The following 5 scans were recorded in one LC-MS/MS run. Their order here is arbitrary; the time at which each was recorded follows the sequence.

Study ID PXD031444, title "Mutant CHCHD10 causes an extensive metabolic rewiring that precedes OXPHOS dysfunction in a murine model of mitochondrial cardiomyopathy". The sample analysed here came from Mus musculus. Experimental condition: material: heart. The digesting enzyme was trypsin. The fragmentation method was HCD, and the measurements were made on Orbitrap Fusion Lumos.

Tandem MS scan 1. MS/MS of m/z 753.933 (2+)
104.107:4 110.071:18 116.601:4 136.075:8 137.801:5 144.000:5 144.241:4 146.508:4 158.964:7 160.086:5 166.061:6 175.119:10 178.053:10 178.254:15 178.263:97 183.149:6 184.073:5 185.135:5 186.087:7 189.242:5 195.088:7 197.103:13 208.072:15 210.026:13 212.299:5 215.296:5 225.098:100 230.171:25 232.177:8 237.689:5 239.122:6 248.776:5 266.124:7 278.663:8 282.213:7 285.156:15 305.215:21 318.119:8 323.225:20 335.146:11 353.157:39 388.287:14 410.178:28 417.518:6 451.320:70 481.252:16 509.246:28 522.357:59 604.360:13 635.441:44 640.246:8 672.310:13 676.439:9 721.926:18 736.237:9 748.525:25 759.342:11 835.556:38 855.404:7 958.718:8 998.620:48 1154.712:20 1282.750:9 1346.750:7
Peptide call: SHQGVYSLLAK(tmtpro)
Match confidence: near certain
Labelled peaks: 451.32 is y1 +K(tmtpro), 522.36 is y2 +A, 635.44 is y3 +L, 748.53 is y4 +L, 835.56 is y5 +S, 998.62 is y6 +Y, 1154.71 is y8 +GV, 225.10 is b2 +SH, 353.16 is b3 +Q, 410.18 is b4 +G, 509.25 is b5 +V, 672.31 is b6 +Y, 759.34 is b7 +S, 335.15 is b3-H2O, 855.40 is b8-NH3, 197.10 is a2, 481.25 is a5, 186.09 is int QG, 266.12 is int HQ, 285.16 is int QGV, 110.07 is imm. H, 136.08 is imm. Y, 305.22 is tag ion
Retention time: 48.9 min

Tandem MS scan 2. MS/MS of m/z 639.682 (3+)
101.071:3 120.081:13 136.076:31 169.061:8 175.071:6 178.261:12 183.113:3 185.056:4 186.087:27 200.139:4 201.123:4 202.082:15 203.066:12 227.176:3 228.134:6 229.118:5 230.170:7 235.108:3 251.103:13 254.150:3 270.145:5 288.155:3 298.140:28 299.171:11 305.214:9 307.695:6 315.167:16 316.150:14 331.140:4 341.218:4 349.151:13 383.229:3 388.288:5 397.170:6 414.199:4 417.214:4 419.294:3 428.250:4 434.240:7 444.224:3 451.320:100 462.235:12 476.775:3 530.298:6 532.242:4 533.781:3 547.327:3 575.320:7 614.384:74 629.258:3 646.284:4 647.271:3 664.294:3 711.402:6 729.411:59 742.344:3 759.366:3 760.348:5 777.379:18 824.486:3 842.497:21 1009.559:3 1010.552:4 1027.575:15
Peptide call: DSIFSNLIGQLDYK(tmtpro)
Match confidence: near certain
Labelled peaks: 451.32 is y1 +K(tmtpro), 614.38 is y2 +Y, 307.70 is y2²⁺, 729.41 is y3 +D, 842.50 is y4 +L, 1027.58 is y6 +GQ, 203.07 is b2 +DS, 316.15 is b3 +I, 664.29 is b6 +FSN, 777.38 is b7 +L, 711.40 is y3-H2O, 824.49 is y4-H2O, 476.78 is y5-H2O²⁺, 1009.56 is y6-H2O, 1010.55 is y6-NH3, 185.06 is b2-H2O, 298.14 is b3-H2O, 532.24 is b5-H2O, 646.28 is b6-H2O, 647.27 is b6-NH3, 759.37 is b7-H2O, 760.35 is b7-NH3, 175.07 is a2, 288.16 is a3, 183.11 is int SI-H2O, 186.09 is int GQ, 200.14 is int NL-CO, 201.12 is int SI, 202.08 is int SN, 227.18 is int LI, 228.13 is int NL, 229.12 is int LD, 235.11 is int FS, 299.17 is int IGQ, 315.17 is int SNL, 331.14 is int FSN-H2O, 341.22 is int NLI, 349.15 is int FSN, 414.20 is int GQLD, 428.25 is int SNLI, 462.24 is int IFSN, 101.07 is imm. Q, 120.08 is imm. F, 136.08 is imm. Y, 305.21 is tag ion
Retention time: 106.9 min

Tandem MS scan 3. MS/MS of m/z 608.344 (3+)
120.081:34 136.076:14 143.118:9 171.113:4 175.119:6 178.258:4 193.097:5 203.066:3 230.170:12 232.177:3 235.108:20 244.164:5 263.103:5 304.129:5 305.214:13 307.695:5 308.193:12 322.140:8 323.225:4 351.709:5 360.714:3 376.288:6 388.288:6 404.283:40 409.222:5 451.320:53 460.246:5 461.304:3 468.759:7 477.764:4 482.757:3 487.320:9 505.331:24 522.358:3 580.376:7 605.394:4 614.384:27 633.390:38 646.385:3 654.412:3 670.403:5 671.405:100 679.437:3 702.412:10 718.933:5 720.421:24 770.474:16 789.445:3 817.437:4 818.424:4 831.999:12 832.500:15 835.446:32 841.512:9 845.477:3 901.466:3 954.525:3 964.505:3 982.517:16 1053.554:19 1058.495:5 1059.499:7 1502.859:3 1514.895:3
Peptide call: (tmtpro)-VTQSN(deam)FAVGYK(tmtpro)
Match confidence: near certain
Labelled peaks: 451.32 is y1 +K(tmtpro), 614.38 is y2 +Y, 307.70 is y2²⁺, 671.41 is y3 +G, 770.47 is y4 +V, 841.51 is y5 +A, 404.28 is b1 +(tmtpro)-V, 505.33 is b2 +T, 633.39 is b3 +Q, 720.42 is b4 +S, 835.45 is b5 +N(deam), 982.52 is b6 +F, 1053.55 is b7 +A, 487.32 is b2-H2O, 702.41 is b4-H2O, 817.44 is b5-H2O, 818.42 is b5-NH3, 964.51 is b6-H2O, 376.29 is a1, 605.39 is a3, 954.53 is a6, 143.12 is int AV-CO, 171.11 is int AV, 203.07 is int SN(deam), 235.11 is int N(deam)F-CO, 263.10 is int N(deam)F, 120.08 is imm. F, 136.08 is imm. Y, 305.21 is tag ion
Retention time: 56.5 min

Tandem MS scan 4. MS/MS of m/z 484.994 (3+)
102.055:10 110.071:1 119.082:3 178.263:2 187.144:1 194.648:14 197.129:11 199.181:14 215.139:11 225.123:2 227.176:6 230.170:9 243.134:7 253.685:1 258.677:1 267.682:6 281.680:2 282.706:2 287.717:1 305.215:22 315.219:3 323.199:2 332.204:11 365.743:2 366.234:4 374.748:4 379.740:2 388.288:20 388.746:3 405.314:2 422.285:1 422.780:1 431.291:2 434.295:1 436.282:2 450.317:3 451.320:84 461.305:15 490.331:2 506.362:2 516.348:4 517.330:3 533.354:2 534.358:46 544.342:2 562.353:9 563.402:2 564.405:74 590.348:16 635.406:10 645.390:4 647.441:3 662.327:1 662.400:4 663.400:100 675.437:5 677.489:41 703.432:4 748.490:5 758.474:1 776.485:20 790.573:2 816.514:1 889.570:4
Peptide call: TK(tmtpro)EILLK(tmtpro)
Match confidence: very likely
Labelled peaks: 451.32 is y1 +K(tmtpro), 564.41 is y2 +L, 282.71 is y2²⁺, 677.49 is y3 +L, 790.57 is y4 +I, 534.36 is b2 +TK(tmtpro), 267.68 is b2²⁺, 663.40 is b3 +E, 332.20 is b3²⁺, 776.49 is b4 +I, 388.75 is b4²⁺, 889.57 is b5 +L, 434.30 is y1-NH3, 516.35 is b2-H2O, 517.33 is b2-NH3, 258.68 is b2-H2O²⁺, 645.39 is b3-H2O, 323.20 is b3-H2O²⁺, 758.47 is b4-H2O, 379.74 is b4-H2O²⁺, 436.28 is b5-H2O²⁺, 506.36 is a2, 635.41 is a3, 748.49 is a4, 199.18 is int IL-CO, 215.14 is int EI-CO, 225.12 is int EI-H2O, 227.18 is int IL, 243.13 is int EI, 544.34 is int K(tmtpro)E-H2O, 562.35 is int K(tmtpro)E, 675.44 is int K(tmtpro)EI, 102.06 is imm. E, 305.22 is tag ion
Retention time: 44.1 min

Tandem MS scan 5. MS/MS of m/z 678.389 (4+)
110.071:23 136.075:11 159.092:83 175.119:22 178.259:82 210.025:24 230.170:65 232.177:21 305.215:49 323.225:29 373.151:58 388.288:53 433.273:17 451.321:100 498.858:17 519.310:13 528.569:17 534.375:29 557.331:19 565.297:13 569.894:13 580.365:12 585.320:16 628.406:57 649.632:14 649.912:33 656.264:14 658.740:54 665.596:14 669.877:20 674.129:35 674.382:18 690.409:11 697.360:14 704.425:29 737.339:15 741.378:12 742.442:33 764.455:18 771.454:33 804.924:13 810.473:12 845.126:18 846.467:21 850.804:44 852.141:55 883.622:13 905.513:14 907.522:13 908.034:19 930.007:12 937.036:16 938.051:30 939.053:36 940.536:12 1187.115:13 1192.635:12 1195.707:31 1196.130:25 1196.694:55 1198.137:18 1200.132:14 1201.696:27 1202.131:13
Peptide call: DAWLNHK(tmtpro)NEC(cam)AAIK(tmtpro)K(tmtpro)
Match confidence: near certain
Labelled peaks: 451.32 is y1 +K(tmtpro), 883.62 is y2 +K(tmtpro), 498.86 is y3²⁺ +I, 534.38 is y4²⁺ +A, 569.89 is y5²⁺ +A, 649.91 is y6²⁺ +C(cam), 771.45 is y8²⁺ +NE, 658.74 is y9³⁺ +K(tmtpro), 704.43 is y10³⁺ +H, 742.44 is y11³⁺ +N, 649.63 is y14⁴⁺ +AWL, 373.15 is b3 +DAW, 737.34 is b6 +LNH, 585.32 is b7²⁺ +K(tmtpro), 674.13 is p-NH3⁴⁺, 110.07 is imm. H, 159.09 is imm. W, 305.22 is tag ion, 674.38 is p-NH3⁴⁺ isotope
Retention time: 40.5 min